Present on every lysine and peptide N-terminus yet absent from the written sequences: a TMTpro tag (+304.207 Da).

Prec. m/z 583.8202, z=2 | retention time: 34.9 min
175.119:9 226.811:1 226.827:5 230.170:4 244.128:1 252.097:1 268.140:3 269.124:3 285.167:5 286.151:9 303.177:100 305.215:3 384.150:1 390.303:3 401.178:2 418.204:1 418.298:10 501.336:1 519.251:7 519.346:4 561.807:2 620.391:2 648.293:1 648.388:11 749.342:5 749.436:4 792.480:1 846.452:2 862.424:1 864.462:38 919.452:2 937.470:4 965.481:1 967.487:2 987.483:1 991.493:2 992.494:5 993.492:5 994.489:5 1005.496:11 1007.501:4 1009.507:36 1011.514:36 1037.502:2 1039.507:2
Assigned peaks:
ion	m/z
y(1)+ +R	175.119
y(2)+ +Q	303.177
y(3)+ +D	418.204
y(4)+ +T	519.251
y(5)+ +E	648.293
y(6)+ +T	749.342
b(1)+ +L	418.298
b(2)+ +T	519.346
b(3)+ +E	648.388
b(4)+ +T	749.436
b(5)+ +D	864.462
y(2)-H2O+	285.167
y(2)-NH3+	286.151
y(3)-NH3+	401.178
b(2)-H2O+	501.336
b(5)-H2O+	846.452
a(1)+	390.303
a(3)+	620.391
cleaved tag	305.215
Interpretation: LTETDQR
Probability: 0.99
PTMs: only the fixed ones | Elemental formula: C42[13C]7H84N12[15N]2O18 | Calculated mass: 1165.6264 Da | Error: -0.4 ppm | Share of listed intensity explained: 60% | Bonds covered: 6 of 6 | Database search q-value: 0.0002 | Precursor neutral mass: 1165.626 Da

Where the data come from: Enzymatic digestion was performed using trypsin. Spectra were acquired on Orbitrap Fusion Lumos.